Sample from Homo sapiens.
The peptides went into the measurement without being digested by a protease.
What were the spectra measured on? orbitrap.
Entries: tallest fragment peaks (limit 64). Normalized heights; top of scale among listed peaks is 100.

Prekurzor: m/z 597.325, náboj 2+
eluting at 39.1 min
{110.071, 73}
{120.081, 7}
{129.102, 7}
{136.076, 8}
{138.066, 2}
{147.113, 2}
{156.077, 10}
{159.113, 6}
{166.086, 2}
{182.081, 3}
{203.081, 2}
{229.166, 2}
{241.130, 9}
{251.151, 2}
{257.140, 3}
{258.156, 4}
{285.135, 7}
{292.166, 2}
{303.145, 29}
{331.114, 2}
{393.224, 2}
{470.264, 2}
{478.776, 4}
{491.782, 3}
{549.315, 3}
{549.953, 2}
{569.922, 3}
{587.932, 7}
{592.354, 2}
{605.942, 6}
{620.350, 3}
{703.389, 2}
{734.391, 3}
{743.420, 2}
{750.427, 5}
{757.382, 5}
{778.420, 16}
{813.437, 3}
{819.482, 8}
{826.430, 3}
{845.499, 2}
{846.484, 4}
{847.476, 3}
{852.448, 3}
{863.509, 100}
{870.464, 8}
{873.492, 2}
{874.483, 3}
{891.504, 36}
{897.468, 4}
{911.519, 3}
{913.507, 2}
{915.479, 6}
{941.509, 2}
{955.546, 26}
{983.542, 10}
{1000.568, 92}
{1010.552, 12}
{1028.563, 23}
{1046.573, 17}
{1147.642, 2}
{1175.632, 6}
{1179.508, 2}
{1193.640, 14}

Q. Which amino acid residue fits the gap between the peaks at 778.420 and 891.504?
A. Gap 113.084: leucine or isoleucine (L/I), residue mass 113.084.

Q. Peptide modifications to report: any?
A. No modification to report.

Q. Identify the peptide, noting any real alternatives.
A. {"TRYKATGLHF": "99%"}

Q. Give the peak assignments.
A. y1 +F (166.086), y2 +H (303.145), b2 +TR (258.156), b4 +YK (549.315), b5 +A (620.350), b7 +TG (778.420), b8 +L (891.504), b9 +H (1028.563), y2-18 (285.135), b2-17 (241.130), b6-18 (703.389), b8-18 (873.492), b8-17 (874.483), b9-18 (1010.552), a3 (393.224), a5 (592.354), a7 (750.427), a8 (863.509), a9 (1000.568), parent (1193.640), imm(H) (110.071), imm(F) (120.081), imm(Y) (136.076)